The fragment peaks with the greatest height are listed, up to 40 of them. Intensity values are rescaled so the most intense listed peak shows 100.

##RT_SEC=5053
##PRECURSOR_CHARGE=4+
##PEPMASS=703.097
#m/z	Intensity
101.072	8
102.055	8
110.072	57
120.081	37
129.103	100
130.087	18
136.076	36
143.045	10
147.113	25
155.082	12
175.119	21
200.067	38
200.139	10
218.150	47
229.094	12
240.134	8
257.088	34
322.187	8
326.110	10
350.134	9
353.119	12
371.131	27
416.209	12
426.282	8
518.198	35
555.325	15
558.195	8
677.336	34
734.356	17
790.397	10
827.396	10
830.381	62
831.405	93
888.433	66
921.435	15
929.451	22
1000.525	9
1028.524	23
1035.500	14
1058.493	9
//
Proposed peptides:
* GRVIEC(cam)DVVKDYAFVHMEKEADAK 90%
Mods: carbamidomethylation on C6; Elemental formula: C122H193N33O39S2; Protein's organism: Homo sapiens; Neutral mass: 2808.359 Da
Annotated peaks: 147.113 y1, 218.150 y2, 790.397 y7, 921.435 y8, 1058.493 y9, 426.282 b4, 555.325 b5, 830.381 b7, 929.451 b8, 1028.524 b9, 888.433 b23+++, 129.103 y1-H2O, 130.087 y1-NH3, 200.139 y2-H2O, 1000.525 a9, 350.134 DYA internal, 102.055 Imm-E, 110.072 Imm-H, 120.081 Imm-F, 136.076 Imm-Y

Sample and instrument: Sample source (organism): Homo sapiens. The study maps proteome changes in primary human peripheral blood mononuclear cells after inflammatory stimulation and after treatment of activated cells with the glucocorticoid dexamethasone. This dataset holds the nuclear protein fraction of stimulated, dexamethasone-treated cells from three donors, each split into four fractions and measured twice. The sample: material: peripheral blood mononuclear cells; treatment: inflammatory stimulation plus dexamethasone; extract: nuclear proteins; method: Q Exactive LC-MS/MS. The digestion used trypsin. Acquired with HCD fragmentation.